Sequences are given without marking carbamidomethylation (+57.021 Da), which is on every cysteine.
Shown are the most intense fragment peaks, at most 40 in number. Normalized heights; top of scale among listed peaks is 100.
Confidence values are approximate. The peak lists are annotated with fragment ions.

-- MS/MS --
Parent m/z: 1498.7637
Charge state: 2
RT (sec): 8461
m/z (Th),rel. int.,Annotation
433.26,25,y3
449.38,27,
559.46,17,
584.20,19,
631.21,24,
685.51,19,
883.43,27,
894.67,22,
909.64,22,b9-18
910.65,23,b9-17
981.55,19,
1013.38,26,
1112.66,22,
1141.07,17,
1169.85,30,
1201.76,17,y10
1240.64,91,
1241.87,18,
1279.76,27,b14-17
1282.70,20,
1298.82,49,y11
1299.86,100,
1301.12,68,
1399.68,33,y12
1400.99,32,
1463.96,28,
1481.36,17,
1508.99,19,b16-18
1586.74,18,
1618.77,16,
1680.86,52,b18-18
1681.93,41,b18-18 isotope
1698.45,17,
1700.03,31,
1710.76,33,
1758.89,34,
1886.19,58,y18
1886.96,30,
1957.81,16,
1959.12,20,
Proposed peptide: ESILAGEQVLAGAGDDATPTLLLQAEEER
Posterior probability: 0.60
Next best: none
Measured neutral mass: 2995.513 Da

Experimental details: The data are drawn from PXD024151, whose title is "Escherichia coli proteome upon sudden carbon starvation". The sample analysed here came from Escherichia coli. The proteins were cleaved with trypsin. Run on LTQ Orbitrap Elite, fragmented with CID. MS2 resolution: low (0.5 m/z tolerance).